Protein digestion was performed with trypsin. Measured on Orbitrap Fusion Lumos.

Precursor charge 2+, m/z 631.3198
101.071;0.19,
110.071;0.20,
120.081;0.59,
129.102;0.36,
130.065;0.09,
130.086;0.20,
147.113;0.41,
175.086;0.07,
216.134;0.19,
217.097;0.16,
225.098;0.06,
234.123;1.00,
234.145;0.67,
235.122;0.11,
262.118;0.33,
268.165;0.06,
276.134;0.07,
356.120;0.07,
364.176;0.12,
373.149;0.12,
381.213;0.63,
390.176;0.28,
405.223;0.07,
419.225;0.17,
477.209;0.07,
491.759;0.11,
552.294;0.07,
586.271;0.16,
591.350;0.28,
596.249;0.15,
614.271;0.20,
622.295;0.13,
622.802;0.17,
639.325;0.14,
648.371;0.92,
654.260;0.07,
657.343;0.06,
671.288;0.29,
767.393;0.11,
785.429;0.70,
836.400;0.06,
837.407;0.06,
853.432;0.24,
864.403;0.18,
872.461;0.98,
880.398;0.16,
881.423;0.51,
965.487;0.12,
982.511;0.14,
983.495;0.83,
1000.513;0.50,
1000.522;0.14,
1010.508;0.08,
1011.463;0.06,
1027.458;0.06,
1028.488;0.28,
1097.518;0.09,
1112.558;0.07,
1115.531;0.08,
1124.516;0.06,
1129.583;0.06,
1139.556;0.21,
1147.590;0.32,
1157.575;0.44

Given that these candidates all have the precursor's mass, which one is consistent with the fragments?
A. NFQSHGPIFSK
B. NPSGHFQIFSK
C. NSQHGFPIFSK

A = NFQSHGPIFSK. Ion matches (b and y): 17 for A, 7 for B and 9 for C.

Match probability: 0.99
What each peak is: imm. Q (101.071) | imm. H (110.071) | imm. F (120.081) | y1-H2O+ (129.102) | y1-NH3+ (130.086) | y1+ (147.113) | y2-H2O+ (216.134) | int(SH) (225.098) | a2+ (234.123) | y2+ (234.145) | b2+ (262.118) | int(GPI) (268.165) | int(FQ) (276.134) | b3-NH3+ (373.149) | y3+ (381.213) | b3+ (390.176) | int(HGPI) (405.223) | b4+ (477.209) | y9-H2O++ (491.759) | a5+ (586.271) | y5+ (591.350) | b5+ (614.271) | parent-NH3++ (622.802) | y6+ (648.371) | b6-NH3+ (654.260) | b6+ (671.288) | y7+ (785.429) | a8+ (853.432) | b8-NH3+ (864.403) | y8+ (872.461) | b8+ (881.423) | y9-H2O+ (982.511) | y9-NH3+ (983.495) | y9+ (1000.522) | b9-NH3+ (1011.463) | b9+ (1028.488) | b10-H2O+ (1097.518) | b10+ (1115.531) | y10-H2O+ (1129.583) | y10+ (1147.590)